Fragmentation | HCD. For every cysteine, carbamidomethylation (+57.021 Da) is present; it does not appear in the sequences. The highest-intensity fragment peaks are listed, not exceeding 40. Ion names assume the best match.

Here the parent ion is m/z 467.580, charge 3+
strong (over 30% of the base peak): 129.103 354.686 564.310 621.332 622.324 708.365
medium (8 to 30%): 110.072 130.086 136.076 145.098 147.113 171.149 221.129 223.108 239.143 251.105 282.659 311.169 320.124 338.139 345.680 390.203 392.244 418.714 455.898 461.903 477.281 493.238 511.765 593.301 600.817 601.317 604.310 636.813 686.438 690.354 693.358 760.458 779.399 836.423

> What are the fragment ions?
  129.10 y1-H2O
  130.09 y1-NH3
  136.08 Y immonium
  147.11 y1
  223.11 int(SY-CO)
  239.14 y4²⁺
  251.11 int(SY)
  282.66 y5²⁺
  311.17 y6²⁺
  345.68 y7-H2O²⁺
  354.69 y7²⁺
  390.20 y8²⁺
  418.71 y9²⁺
  461.90 p-NH3³⁺
  477.28 y4
  511.77 y11²⁺
  564.31 y5
  593.30 y12²⁺
  604.31 b6-H2O
  621.33 y6
  622.32 b6
  636.81 y13²⁺
  690.35 y7-H2O
  693.36 b7
  708.37 y7
  779.40 y8
  836.42 y9

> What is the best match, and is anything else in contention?
#1 KSYSVGASGSSSRK 0.90

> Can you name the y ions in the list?
y1, y4, y5, y6, y7, y8, y9, y11, y12 and y13.

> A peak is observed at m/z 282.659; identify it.
That's y5²⁺ at m/z 282.659, in other words the last 5 residues (SSSRK), charge 2+.

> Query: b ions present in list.
b6 and b7.